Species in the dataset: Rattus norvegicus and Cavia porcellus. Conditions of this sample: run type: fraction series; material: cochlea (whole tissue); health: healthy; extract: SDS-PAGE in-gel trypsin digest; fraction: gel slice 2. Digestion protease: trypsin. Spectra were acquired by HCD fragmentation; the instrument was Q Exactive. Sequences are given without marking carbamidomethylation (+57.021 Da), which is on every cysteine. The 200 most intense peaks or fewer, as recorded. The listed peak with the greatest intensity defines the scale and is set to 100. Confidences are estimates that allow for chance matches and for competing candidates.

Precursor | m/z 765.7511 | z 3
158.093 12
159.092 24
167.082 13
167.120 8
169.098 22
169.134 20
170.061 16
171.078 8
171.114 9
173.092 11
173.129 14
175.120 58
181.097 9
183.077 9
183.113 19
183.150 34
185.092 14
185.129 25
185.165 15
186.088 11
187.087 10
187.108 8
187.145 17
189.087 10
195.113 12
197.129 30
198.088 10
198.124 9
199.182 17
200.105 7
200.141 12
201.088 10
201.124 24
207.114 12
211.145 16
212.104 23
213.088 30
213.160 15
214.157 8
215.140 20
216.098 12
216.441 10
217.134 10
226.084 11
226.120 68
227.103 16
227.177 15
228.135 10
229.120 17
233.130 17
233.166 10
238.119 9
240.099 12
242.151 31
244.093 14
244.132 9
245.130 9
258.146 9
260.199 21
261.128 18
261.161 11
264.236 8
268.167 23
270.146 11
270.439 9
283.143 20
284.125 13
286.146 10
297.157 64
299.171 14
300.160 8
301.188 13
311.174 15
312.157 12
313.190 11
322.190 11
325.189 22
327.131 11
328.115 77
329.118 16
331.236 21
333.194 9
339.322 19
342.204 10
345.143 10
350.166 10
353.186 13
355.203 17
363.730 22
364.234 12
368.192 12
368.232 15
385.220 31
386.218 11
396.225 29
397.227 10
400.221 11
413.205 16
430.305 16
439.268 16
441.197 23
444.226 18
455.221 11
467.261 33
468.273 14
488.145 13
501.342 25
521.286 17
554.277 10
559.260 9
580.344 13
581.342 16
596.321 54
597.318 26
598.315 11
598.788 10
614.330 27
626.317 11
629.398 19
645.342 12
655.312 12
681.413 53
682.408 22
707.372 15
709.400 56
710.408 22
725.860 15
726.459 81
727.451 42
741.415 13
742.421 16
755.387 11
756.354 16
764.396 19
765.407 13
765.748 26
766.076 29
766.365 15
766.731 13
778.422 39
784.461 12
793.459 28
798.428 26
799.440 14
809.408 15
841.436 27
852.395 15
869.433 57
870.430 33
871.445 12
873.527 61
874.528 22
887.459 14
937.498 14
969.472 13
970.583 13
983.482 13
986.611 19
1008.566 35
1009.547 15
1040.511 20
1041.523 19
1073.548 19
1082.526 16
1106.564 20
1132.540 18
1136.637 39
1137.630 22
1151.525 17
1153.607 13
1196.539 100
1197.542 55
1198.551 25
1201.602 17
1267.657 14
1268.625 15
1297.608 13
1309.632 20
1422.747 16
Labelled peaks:
260.199 → y2
331.236 → y3
430.305 → y4
501.342 → y5
629.398 → y6
726.459 → y7
363.730 → y7^2
873.527 → y8
986.611 → y9
385.220 → b3
596.321 → b5
709.400 → b6
355.203 → b6^2
869.433 → b7
1196.539 → b10
1309.632 → b11
655.312 → b11^2
368.192 → b3-NH3
233.130 → b4-NH3^2
852.395 → b7-NH3
681.413 → a6
841.436 → a7
765.748 → parent^3
242.151 → internal-AVA
297.157 → internal-PQA
299.171 → internal-QAV
325.189 → internal-PNL
327.131 → internal-DPN
328.115 → internal-PDD
342.204 → internal-DLL
396.225 → internal-PQAV
444.226 → internal-FPQA
467.261 → internal-PQAVA
488.145 → internal-CPDD
329.118 → internal-PDD isotope
364.234 → y7^2 isotope
397.227 → internal-PQAV isotope
710.408 → b6 isotope
766.076 → parent^3 isotope
870.430 → b7 isotope
874.528 → y8 isotope
1197.542 → b10 isotope
1198.551 → b10 2nd isotope
What it could be:
  IRDPNLCPDDLLFPQAVAIK, 99%
Chemical formula: C103H167N27O30S
Calculated monoisotopic mass: 2294.2093 Da
Explained intensity: 38%
Backbone bonds with an ion: 13 of 19
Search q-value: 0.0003
Neutral mass: 2294.231 Da
Order not fixed by the main ion series: I1-D3, P4-N5, P8-D10, I19-K20